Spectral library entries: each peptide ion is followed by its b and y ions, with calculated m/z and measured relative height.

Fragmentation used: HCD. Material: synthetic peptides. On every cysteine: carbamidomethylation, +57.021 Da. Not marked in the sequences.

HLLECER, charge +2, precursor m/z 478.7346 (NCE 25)
175.119  0.09 = y_1
251.150  0.63 = b_2
364.234  0.05 = b_3
410.205  0.01 = y_6^2
464.192  0.06 = y_3
493.277  0.03 = b_4
593.235  0.17 = y_4
706.319  1.00 = y_5
782.350  0.05 = b_6
819.403  0.41 = y_6

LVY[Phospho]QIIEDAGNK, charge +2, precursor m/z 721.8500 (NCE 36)
147.113  0.17 = y_1
213.160  0.71 = b_2
261.156  0.28 = y_2
318.177  0.40 = y_3
389.214  0.96 = y_4
456.189  0.63 = b_3
504.241  0.64 = y_5
584.248  0.62 = b_4
633.284  0.85 = y_6
697.332  0.16 = b_5
746.368  1.00 = y_7
810.416  0.01 = b_6
859.452  0.57 = y_8
987.511  0.20 = y_9
1230.540  0.49 = y_10
1329.609  0.01 = y_11

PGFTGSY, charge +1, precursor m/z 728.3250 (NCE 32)
155.081  1.00 = b_2
182.081  0.17 = y_1
269.113  0.24 = y_2
302.150  0.93 = b_3
326.135  0.10 = y_3
403.198  0.33 = b_4
427.182  0.24 = y_4
460.219  0.15 = b_5
547.251  0.22 = b_6
574.251  0.09 = y_5

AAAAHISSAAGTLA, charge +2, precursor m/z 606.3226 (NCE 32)
143.081  0.24 = b_2
203.139  1.00 = y_2
214.119  0.19 = b_3
355.185  0.06 = b_8^2
390.704  0.17 = b_9^2
422.215  0.49 = b_5
426.222  0.30 = b_10^2
454.733  0.19 = b_11^2
505.257  0.29 = b_12^2
535.299  0.70 = b_6
561.799  0.14 = b_13^2
622.331  0.33 = b_7
709.363  0.36 = b_8
780.400  0.98 = b_9
851.437  0.79 = b_10
908.458  0.81 = b_11
1009.506  0.90 = b_12

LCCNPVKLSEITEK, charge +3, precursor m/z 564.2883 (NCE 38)
147.113  0.84 = y_1
274.122  0.57 = b_2
276.155  0.43 = y_2
377.203  0.94 = y_3
434.153  0.10 = b_3
474.274  0.22 = y_8^2
490.287  0.41 = y_4
548.196  0.46 = b_4
572.335  0.35 = y_10^2
619.330  0.27 = y_5
629.356  0.11 = y_11^2
645.248  0.10 = b_5
706.362  1.00 = y_6
708.355  0.03 = b_12^2
709.371  0.23 = y_12^2
744.317  0.10 = b_6
789.387  0.48 = y_13^2
819.446  0.99 = y_7
872.412  0.14 = b_7
947.541  0.89 = y_8
1046.609  0.17 = y_9
1143.662  0.71 = y_10
1201.570  0.08 = b_10
1257.705  0.10 = y_11

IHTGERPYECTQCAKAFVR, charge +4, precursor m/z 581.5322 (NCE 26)
251.150  0.24 = b_2
352.198  0.04 = b_3
492.293  0.04 = y_4
620.388  0.03 = y_5
657.977  0.12 = y_16^3
691.425  0.01 = y_6
691.660  1.00 = y_17^3
737.346  0.05 = y_18^3
815.379  0.01 = y_13^2
851.456  0.01 = y_7

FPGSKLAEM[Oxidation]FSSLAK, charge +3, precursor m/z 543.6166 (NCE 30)
147.113  0.50 = y_1
218.150  0.27 = y_2
245.128  0.05 = b_2
331.234  0.12 = y_3
351.203  0.08 = b_7^2
400.205  0.10 = y_7^2
418.266  0.22 = y_4
489.242  0.06 = b_9^2
500.244  0.15 = y_9^2
505.298  0.70 = y_5
517.277  0.32 = b_5
630.361  0.48 = b_6
652.366  1.00 = y_6
701.398  0.58 = b_7
799.402  0.52 = y_7
830.441  0.27 = b_8
928.444  0.32 = y_8
977.476  0.09 = b_9
999.482  0.22 = y_9

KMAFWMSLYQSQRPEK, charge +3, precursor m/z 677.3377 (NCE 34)
147.113  0.19 = y_1
260.143  0.07 = b_2
331.180  0.10 = b_3
332.667  0.01 = b_5^2
372.704  0.03 = y_6^2
373.208  0.26 = y_3
436.733  0.03 = y_7^2
441.704  0.02 = b_7^2
478.248  0.13 = b_4
518.265  0.13 = y_8^2
529.309  0.17 = y_4
574.807  0.06 = y_9^2
618.323  0.13 = y_10^2
657.368  0.22 = y_5
664.328  0.21 = b_5
683.843  0.08 = y_11^2
744.400  1.00 = y_6
776.882  0.14 = y_12^2
795.368  0.14 = b_6
829.403  0.02 = b_13^2
850.417  0.09 = y_13^2
872.458  0.73 = y_7
882.400  0.21 = b_7
885.935  0.21 = y_14^2
951.456  0.12 = y_15^2
995.484  0.21 = b_8
1035.522  0.64 = y_8
1148.606  0.19 = y_9
1158.547  0.05 = b_9
1235.638  0.38 = y_10
1366.678  0.19 = y_11
1552.758  0.05 = y_12